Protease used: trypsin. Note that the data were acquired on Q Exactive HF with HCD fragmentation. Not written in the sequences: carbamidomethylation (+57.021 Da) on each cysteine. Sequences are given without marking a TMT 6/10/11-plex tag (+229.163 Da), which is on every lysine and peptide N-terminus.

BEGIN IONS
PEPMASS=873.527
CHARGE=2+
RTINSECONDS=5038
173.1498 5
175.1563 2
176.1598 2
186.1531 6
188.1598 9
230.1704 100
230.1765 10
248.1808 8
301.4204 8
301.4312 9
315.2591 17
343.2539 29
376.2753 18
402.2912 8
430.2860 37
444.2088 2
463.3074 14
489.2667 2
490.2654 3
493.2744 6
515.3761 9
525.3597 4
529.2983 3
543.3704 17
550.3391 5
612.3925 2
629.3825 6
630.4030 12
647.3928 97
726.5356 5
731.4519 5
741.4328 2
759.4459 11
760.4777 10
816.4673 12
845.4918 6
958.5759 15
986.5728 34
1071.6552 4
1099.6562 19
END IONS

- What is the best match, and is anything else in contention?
  LSLSEGGLIPSSK
How sure: 99%

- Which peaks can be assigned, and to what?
  230.1704 → cleaved tag
315.2591 → a1
343.2539 → b1
376.2753 → y1
402.2912 → a2
430.2860 → b2
463.3074 → y2
515.3761 → a3
525.3597 → b3-H2O
543.3704 → b3
550.3391 → y3
612.3925 → b4-H2O
629.3825 → y4-H2O
630.4030 → b4
647.3928 → y4
731.4519 → a5
741.4328 → b5-H2O
759.4459 → b5
760.4777 → y5
816.4673 → b6
958.5759 → a8
986.5728 → b8
1071.6552 → a9
1099.6562 → b9

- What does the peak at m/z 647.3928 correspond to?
  The m/z 647.3928 peak is y4, meaning the last 4 residues (PSSK), charge 1+.